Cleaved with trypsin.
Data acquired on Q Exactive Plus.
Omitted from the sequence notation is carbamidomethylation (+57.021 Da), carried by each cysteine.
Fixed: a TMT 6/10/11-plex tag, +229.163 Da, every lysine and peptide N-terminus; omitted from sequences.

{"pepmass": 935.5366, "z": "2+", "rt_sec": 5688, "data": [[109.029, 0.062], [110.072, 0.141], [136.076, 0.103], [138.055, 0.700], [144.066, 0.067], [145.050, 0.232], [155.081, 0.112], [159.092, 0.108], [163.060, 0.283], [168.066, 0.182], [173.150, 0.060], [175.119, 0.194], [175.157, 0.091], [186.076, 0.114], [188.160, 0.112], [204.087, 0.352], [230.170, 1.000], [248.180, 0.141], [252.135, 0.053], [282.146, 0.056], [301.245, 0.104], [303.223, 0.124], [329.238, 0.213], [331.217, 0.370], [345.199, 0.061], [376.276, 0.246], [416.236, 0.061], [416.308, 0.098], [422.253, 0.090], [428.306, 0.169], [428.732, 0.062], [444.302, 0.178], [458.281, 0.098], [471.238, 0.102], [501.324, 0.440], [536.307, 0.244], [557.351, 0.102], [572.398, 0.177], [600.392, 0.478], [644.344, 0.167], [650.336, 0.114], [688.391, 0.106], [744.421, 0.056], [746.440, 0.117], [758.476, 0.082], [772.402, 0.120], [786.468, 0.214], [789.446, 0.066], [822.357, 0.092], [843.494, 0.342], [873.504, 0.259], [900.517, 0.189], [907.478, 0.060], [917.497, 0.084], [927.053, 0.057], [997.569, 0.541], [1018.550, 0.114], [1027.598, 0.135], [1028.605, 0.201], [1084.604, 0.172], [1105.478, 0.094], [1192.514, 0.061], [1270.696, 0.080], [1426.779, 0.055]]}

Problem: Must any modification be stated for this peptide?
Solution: No, there is none to report.

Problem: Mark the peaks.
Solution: 376.276 y1+, 536.307 y2+, 746.440 y4+, 843.494 y5+, 900.517 y6+, 997.569 y7+, 1084.604 y8+, 1426.779 y11+, 331.217 b1+, 444.302 b2+, 501.324 b3+, 600.392 b4+, 786.468 b5+, 873.504 b6+, 303.223 a1+, 416.308 a2+, 572.398 a4+, 758.476 a5+, 252.135 internal PGP, 159.092 immonium W, 230.170 cleaved tag

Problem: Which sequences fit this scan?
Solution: TIGVWSPGPPICK (almost certain)

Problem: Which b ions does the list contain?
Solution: b1, b2, b3, b4, b5 and b6.

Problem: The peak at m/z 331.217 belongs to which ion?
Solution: Assignment for m/z 331.217: b1+, i.e. the first residue (T), charge 1+.

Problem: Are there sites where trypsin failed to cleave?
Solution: No site was missed.

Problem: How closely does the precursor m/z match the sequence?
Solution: Error -0.1 ppm vs. calculated m/z 935.5367.